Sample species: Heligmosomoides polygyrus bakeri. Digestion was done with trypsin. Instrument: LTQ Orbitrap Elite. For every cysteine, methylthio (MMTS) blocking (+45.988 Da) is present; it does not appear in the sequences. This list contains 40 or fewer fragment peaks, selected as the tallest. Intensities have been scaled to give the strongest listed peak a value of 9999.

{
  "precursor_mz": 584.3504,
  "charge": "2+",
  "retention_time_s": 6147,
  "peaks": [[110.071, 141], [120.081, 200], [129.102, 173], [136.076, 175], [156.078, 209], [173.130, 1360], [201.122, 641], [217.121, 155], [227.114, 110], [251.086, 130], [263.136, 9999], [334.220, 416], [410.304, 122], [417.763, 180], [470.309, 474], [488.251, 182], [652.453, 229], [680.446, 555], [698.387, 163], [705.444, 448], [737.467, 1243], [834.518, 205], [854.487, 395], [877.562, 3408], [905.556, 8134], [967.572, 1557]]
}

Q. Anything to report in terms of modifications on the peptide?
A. No reportable modification.

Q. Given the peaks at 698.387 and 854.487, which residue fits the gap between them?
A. The match is arginine (R): gap 156.100, residue mass 156.101.

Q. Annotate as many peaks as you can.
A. y2 = 263.136; y5 = 488.251; y7 = 698.387; y8 = 854.487; y9 = 967.572; b2 = 201.122; b4 = 470.309; b6 = 680.446; b7 = 737.467; b8 = 834.518; b8++ = 417.763; b9 = 905.556; a2 = 173.130; a6 = 652.453; a9 = 877.562; F immonium = 120.081

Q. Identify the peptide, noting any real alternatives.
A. {"TVIRPIGPAPF": "near certain, 99%"}

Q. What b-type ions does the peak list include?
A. b2, b4, b6, b7, b8 and b9.